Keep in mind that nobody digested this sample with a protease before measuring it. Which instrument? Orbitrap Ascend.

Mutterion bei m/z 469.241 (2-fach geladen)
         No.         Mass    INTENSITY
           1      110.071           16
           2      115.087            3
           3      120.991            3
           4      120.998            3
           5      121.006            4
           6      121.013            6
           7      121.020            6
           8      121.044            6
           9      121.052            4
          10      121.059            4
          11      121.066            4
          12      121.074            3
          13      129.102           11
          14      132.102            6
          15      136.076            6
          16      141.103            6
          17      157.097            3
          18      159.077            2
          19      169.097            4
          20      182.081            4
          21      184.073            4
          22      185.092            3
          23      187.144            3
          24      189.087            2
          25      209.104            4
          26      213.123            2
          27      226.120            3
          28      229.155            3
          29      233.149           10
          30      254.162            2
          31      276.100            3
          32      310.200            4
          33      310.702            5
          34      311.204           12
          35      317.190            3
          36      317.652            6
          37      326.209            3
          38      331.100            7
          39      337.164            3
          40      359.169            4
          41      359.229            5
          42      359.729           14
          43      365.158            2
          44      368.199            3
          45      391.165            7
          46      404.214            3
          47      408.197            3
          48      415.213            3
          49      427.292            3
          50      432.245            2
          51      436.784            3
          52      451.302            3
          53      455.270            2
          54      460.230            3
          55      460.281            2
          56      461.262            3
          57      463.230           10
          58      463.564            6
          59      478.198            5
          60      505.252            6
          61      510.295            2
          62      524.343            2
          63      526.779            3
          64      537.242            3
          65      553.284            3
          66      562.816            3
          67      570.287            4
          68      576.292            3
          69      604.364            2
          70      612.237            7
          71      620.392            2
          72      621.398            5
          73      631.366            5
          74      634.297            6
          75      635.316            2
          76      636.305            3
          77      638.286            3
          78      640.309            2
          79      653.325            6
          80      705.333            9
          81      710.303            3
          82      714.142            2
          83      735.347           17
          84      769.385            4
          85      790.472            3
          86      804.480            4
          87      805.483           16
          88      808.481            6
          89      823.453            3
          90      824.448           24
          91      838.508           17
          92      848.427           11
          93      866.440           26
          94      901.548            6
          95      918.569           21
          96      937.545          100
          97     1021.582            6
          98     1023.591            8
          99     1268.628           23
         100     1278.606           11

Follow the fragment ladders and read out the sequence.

The precursor at m/z 469.241 with charge 2+ has a neutral mass of 936.467 Da.

y ladder, read from the C-terminal end, beginning with water plus a proton (19.018):
y1 132.102: +113.084 = L/I
y2 233.149: +101.047 = T
y ion 570.287: +337.138 = a gap, left open
y ion 769.385: +199.098 = possibly A + Q (order not shown)
y ion 866.440: +97.055 = P
Remainder from the last y ion to MH+: 71.03 = A

We read the b series from the N-terminus, starting from a proton (1.007):
b2 169.097: +168.090 = possibly A + P (order not shown)
b ion 505.252: +336.155 = a gap, left open
b ion 576.292: +71.040 = A
b ion 705.333: +129.041 = E
How far from the last b ion to MH+ minus water? 214.13 = possibly L/I + T (order not shown)

b 505.252 plus y 570.287 differs from the neutral mass plus two protons by 137.06 = H

Sequence with mass gaps: AP[199.098]HAETL. L stands for leucine or isoleucine, which have the same mass.

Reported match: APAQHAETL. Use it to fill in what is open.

199.098 Da is AQ, whose residues add up to 199.096.
Peptide mass: 936.466 Da (calculated).

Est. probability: 0.99
What each peak is:
110.071: immonium H
132.102: y1+
141.103: a2+
169.097: b2+
233.149: y2+
460.230: prec-H2O++
505.252: b5+
570.287: y5+
576.292: b6+
705.333: b7+
769.385: y7+
848.427: y8-H2O+
866.440: y8+